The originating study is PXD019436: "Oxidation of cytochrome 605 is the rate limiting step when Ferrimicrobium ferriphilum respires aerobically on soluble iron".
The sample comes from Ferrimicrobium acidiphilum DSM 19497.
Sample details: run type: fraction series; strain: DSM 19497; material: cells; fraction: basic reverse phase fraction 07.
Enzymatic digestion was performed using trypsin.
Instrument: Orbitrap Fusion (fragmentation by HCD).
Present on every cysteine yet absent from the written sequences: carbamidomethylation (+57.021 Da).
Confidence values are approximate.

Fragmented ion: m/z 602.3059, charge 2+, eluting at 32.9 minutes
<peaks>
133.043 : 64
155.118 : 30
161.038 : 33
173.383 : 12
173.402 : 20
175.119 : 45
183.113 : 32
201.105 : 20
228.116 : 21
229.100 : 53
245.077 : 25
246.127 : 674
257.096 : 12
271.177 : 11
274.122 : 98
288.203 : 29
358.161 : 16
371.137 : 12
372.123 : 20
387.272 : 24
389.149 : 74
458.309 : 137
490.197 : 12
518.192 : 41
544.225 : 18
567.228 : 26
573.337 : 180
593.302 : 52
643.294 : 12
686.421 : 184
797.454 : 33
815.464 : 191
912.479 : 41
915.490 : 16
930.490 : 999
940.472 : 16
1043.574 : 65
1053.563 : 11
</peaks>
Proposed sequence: CIDQ[+0.9840]LDAVIR (99%)
Molecular formula: C50H86N14O18S; Theoretical neutral mass: 1202.5965 Da; Precursor error: +0.6 ppm; Share of listed intensity explained: 90%; Protein: DNA topoisomerase (ATP-hydrolyzing) (gyrA, A0A0D8FTI6); Protein's organism: Ferrimicrobium acidiphilum; Measured neutral mass: 1202.597 Da
Annotation:
<peaks>
133.043 : 64 a1
155.118 : 30 none
161.038 : 33 none
173.383 : 12 none
173.402 : 20 none
175.119 : 45 y1
183.113 : 32 none
201.105 : 20 none
228.116 : 21 none
229.100 : 53 none
245.077 : 25 int(DQ[+0.9840])
246.127 : 674 a2
257.096 : 12 none
271.177 : 11 y2-NH3
274.122 : 98 b2
288.203 : 29 y2
358.161 : 16 int(IDQ[+0.9840])
371.137 : 12 b3-H2O
372.123 : 20 none
387.272 : 24 y3
389.149 : 74 b3
458.309 : 137 y4
490.197 : 12 a4
518.192 : 41 b4
544.225 : 18 none
567.228 : 26 none
573.337 : 180 y5
593.302 : 52 precursor-H2O++
643.294 : 12 none
686.421 : 184 y6
797.454 : 33 y7-H2O
815.464 : 191 y7
912.479 : 41 y8-H2O
915.490 : 16 none
930.490 : 999 y8
940.472 : 16 none
1043.574 : 65 y9
1053.563 : 11 none
</peaks>